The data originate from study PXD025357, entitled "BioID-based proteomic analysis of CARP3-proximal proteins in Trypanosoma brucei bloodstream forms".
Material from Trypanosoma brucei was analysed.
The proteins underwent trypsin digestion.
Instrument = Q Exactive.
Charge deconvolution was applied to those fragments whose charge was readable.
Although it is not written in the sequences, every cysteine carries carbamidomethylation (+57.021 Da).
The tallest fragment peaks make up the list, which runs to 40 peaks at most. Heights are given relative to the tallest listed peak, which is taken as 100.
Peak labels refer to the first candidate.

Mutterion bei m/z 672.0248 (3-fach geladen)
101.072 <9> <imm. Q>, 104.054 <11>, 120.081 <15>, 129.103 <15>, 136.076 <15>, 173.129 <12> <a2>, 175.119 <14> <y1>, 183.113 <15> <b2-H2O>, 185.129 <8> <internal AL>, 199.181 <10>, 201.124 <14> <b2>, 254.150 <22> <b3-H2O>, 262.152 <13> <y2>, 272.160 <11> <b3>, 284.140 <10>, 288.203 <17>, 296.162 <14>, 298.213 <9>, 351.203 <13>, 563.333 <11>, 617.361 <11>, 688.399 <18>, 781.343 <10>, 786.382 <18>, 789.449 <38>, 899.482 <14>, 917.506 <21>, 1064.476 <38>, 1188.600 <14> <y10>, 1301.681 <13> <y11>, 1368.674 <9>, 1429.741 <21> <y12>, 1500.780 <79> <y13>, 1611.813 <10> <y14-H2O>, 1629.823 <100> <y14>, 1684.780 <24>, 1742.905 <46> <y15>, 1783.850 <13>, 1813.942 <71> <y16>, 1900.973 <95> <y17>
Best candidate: ISALEAQLAEIRQEAESR (high, 99%)
PTMs: none
Elemental formula: C84H144N26O31
Calculated monoisotopic mass: 2013.0491 Da
Explained intensity: 61%
Bonds covered: 10 of 17
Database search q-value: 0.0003
Protein match: Protein FAM184A/B N-terminal domain-containing protein (Tb09.211.1230, Q38E32)
Taxon: Trypanosoma brucei
Observed mass: 2013.053 Da
Order not fixed by the main ion series: A9-E16